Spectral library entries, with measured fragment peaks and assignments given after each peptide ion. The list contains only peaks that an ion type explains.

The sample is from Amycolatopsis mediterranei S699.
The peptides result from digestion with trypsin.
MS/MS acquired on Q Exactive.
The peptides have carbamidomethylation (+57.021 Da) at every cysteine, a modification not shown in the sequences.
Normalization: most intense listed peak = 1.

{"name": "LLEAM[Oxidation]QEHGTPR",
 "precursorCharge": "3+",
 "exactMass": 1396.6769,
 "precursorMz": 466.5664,
 "peaks": [[101.071, 0.141, "immonium Q"], [102.055, 0.222, "immonium E"], [110.071, 1.000, "immonium H"], [175.119, 0.648, "y1"], [199.180, 0.871, "a2"], [227.176, 0.173, "b2"], [272.171, 0.279, "y2"], [430.237, 0.271, "y4"], [567.299, 0.280, "y5"], [696.340, 0.166, "y6"], [824.399, 0.124, "y7"]]}
Match confidence: 99%

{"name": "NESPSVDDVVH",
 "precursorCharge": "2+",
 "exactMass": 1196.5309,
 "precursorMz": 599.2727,
 "peaks": [[84.045, 0.038, "immonium E-H2O"], [87.056, 0.118, "a1"], [88.040, 0.088, "immonium D"], [102.055, 0.117, "immonium E"], [110.071, 0.188, "immonium H"], [156.076, 0.529, "y1"], [157.096, 0.129, "SP-CO internal"], [185.092, 0.121, "SP internal"], [216.097, 0.383, "a2"], [226.082, 0.335, "b2-H2O"], [227.065, 0.246, "b2-NH3"], [244.092, 1.000, "b2"], [255.145, 0.232, "y2"], [313.111, 0.080, "b3-H2O"], [314.098, 0.116, "b3-NH3"], [330.128, 0.040, "VDD internal"], [331.123, 0.239, "b3"], [354.214, 0.094, "y3"], [399.187, 0.142, "PSVD internal"], [429.196, 0.085, "VDDV internal"], [434.213, 0.351, "y8++"], [468.724, 0.070, "y9-H2O++"], [477.725, 0.085, "y9++"], [497.199, 0.079, "b5-H2O"], [514.214, 0.232, "PSVDD internal"], [613.280, 0.142, "PSVDDV internal"], [770.367, 0.190, "y7"], [867.418, 0.635, "y8"]]}
Match confidence: 99%

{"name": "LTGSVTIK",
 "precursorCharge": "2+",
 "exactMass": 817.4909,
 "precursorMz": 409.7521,
 "peaks": [[72.081, 0.084, "immonium V"], [74.061, 0.056, "immonium T"], [84.081, 0.067, "immonium K-NH3"], [86.097, 1.000, "immonium L/I"], [129.102, 0.082, "y1-H2O"], [130.086, 0.019, "y1-NH3"], [147.112, 0.075, "y1"], [187.144, 0.394, "a2"], [197.129, 0.024, "b2-H2O"], [215.139, 0.121, "b2"], [226.119, 0.022, "GSV-H2O internal"], [244.127, 0.013, "GSV internal"], [260.196, 0.055, "y2"], [345.177, 0.055, "TGSV internal"], [361.243, 0.085, "y3"], [440.251, 0.033, "b5-H2O"], [460.311, 0.021, "y4"], [541.297, 0.021, "b6-H2O"], [547.344, 0.029, "y5"], [586.352, 0.022, "y6-H2O"], [604.365, 0.322, "y6"], [687.402, 0.021, "y7-H2O"], [705.413, 0.179, "y7"]]}
Match confidence: 99%

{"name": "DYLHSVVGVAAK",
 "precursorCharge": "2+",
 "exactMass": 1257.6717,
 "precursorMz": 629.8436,
 "peaks": [[110.071, 0.886, "immonium H"], [129.102, 0.494, "y1-H2O"], [130.086, 0.202, "y1-NH3"], [136.076, 0.062, "immonium Y"], [143.117, 0.065, "VA-CO internal"], [147.112, 0.557, "y1"], [171.112, 0.087, "VA internal"], [200.139, 0.070, "y2-H2O"], [218.149, 0.303, "y2"], [251.102, 0.624, "a2"], [251.149, 0.097, "LH internal"], [279.096, 0.564, "b2"], [289.187, 0.384, "y3"], [388.253, 0.060, "y4"], [425.249, 0.200, "y9-H2O++"], [434.255, 0.677, "y9++"], [445.275, 0.213, "y5"], [490.797, 0.239, "y10++"], [501.247, 0.100, "a4"], [529.239, 0.200, "b4"], [544.345, 0.215, "y6"], [616.270, 0.202, "b5"], [620.838, 0.107, "p-H2O++"], [643.419, 0.177, "y7"], [697.326, 0.124, "b6-H2O"], [730.445, 1.000, "y8"], [867.502, 0.547, "y9"], [871.425, 0.333, "b8"], [970.491, 0.114, "b9"], [980.593, 0.067, "y10"]]}
Match confidence: 99%

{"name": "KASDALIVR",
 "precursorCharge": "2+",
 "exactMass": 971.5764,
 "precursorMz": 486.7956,
 "peaks": [[72.081, 0.228, "immonium V"], [84.081, 1.000, "immonium K-NH3"], [86.097, 0.712, "immonium L/I"], [101.108, 0.087, "a1"], [158.092, 0.047, "y1-NH3"], [175.119, 0.250, "y1"], [182.130, 0.034, "b2-H2O"], [183.113, 0.094, "b2-NH3"], [200.139, 0.081, "b2"], [257.161, 0.035, "y2-NH3"], [274.187, 0.081, "y2"], [384.189, 0.044, "b4-H2O"], [571.393, 0.131, "y5"], [773.449, 0.171, "y7"], [844.488, 0.083, "y8"]]}
Match confidence: 99%